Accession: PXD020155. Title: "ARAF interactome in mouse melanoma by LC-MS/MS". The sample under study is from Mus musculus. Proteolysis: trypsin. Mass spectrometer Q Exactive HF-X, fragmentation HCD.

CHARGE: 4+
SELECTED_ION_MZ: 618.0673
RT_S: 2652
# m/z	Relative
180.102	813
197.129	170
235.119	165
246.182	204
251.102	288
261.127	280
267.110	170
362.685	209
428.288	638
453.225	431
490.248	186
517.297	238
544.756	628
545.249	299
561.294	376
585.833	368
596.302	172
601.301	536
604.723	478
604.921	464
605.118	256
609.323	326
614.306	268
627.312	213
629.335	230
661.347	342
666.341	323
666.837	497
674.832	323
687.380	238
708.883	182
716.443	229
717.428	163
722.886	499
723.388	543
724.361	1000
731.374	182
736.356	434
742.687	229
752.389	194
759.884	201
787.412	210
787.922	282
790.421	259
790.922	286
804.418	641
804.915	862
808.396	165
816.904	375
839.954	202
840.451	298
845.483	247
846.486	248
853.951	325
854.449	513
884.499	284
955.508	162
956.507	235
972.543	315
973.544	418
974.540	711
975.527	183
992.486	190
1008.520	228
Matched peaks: y4 = 490.248; y5 +H = 627.312; y6 +P = 724.361; y6^2 = 362.685; y9 +GNL = 1008.520; y10^2 +I = 561.294; b6 = 736.356; b9^2 +SHQ = 544.756; b10^2 +L = 601.301; b11^2 +F = 674.832; b12^2 +I = 731.374; b13^2 +G = 759.884; b14^2 +N = 816.904; b14-NH3^2 = 808.396
Putative peptide: MVRHPDSHQLFIGNLPHEVDK [almost certain]
Mass error: +0.7 ppm; Share of listed intensity explained: 23%; Backbone bonds with an ion: 10 of 20; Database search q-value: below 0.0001; Protein: Ras GTPase-activating protein-binding protein 1 (G3bp1, P97855); Taxon: Mus musculus; Observed mass: 2468.240 Da